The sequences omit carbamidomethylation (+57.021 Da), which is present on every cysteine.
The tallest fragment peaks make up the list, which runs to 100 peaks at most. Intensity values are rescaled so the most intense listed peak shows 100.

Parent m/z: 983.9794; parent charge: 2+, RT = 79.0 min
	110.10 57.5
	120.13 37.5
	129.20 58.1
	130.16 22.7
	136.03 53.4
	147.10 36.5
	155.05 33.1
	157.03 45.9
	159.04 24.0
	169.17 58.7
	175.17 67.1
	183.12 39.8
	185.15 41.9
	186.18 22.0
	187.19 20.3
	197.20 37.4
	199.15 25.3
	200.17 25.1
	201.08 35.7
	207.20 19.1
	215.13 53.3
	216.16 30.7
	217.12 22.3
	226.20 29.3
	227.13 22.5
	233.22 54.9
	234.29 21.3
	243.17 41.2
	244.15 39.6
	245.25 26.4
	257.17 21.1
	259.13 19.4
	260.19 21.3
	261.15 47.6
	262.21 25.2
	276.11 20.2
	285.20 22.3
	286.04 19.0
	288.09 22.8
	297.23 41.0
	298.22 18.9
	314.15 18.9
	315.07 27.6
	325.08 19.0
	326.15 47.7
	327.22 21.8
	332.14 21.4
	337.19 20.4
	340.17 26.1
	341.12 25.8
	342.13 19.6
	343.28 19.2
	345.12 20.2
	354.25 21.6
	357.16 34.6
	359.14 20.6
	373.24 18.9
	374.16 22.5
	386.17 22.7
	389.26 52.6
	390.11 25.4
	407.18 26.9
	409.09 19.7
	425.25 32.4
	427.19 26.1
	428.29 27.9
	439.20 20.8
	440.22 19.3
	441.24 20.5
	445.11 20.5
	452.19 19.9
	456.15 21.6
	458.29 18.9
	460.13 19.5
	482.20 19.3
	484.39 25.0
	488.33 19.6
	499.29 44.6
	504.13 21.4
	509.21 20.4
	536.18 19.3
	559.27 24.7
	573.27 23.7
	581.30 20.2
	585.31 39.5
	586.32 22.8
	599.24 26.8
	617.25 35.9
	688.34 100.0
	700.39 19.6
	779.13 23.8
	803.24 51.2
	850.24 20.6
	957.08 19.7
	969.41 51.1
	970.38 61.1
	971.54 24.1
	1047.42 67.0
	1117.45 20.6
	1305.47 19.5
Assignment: ALENAYSGNPFN(deam)ALDLTR
Probability: 98%
Modified residues: deamidation on N12
Formula: C86H131N23O30
Monoisotopic mass: 1965.9432 Da
Matched intensity: 22%
Bonds covered: 11 of 17
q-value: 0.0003
Source protein: Uncharacterized protein (SPN3US_0257, G5DF00)
Protein positions: 2-19
Neutral mass: 1965.944 Da
Residues the ladder does not order: A1-L2, Y6-G8, P10-N12, L14-D15
Ion assignments: 120.13: imm. F | 136.03: imm. Y | 157.03: a2 or y1-18 | 175.17: y1 | 185.15: b2 | 259.13: y2-17 | 276.11: y2 | 314.15: b3 | 389.26: y3 | 428.29: b4 | 482.20: b5-17 | 499.29: b5 | 581.30: y10^2 | 617.25: y5 | 688.34: y6 | 1047.42: y9

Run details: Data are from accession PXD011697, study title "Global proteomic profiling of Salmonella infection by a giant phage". The sample originates from Salmonella phage SPN3US. Conditions of this sample: material: cells; medium: M9CA medium with glucose. Digestion protease: trypsin. These spectra were measured on Orbitrap Fusion Lumos. Low-resolution MS/MS; allow 0.5 m/z on fragment masses.